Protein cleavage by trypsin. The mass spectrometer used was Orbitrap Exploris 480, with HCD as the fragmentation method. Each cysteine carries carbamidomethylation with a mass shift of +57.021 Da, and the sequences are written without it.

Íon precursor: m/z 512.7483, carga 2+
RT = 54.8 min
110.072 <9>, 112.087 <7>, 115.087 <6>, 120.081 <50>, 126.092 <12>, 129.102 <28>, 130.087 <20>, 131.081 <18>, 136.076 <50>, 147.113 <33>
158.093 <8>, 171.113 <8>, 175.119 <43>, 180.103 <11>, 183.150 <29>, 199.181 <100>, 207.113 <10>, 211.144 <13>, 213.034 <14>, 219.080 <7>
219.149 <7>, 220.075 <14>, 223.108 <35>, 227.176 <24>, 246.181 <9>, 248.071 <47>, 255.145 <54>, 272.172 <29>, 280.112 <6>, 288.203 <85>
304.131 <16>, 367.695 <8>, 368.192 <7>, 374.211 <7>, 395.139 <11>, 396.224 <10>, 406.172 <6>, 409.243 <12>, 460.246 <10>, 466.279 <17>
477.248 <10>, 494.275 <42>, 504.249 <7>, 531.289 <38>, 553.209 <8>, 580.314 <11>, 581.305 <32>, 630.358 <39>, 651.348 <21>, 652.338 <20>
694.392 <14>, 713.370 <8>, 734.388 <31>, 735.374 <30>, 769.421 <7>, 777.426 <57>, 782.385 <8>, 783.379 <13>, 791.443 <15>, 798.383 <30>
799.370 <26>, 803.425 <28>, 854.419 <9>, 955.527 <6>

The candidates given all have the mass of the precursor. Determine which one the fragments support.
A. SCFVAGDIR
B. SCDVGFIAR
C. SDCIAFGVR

A, sequence SCFVAGDIR. Match counts for b and y ions: 7 for A, 3 for B and 1 for C.

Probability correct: 0.99
Assignments:
112.087,imm R-NH3
120.081,imm F
158.093,y1-NH3
175.119,y1
220.075,a2
248.071,b2
288.203,y2
395.139,b3
531.289,y5
630.358,y6
777.426,y7
Likely co-fragmented peptide: LIM[+15.9949]AGNYVK (2+, m/z 512.78): y1 147.113, b2 227.176, y2 246.181, b3 374.211, y3 409.243, y5 580.314, y6 651.348, y7 798.383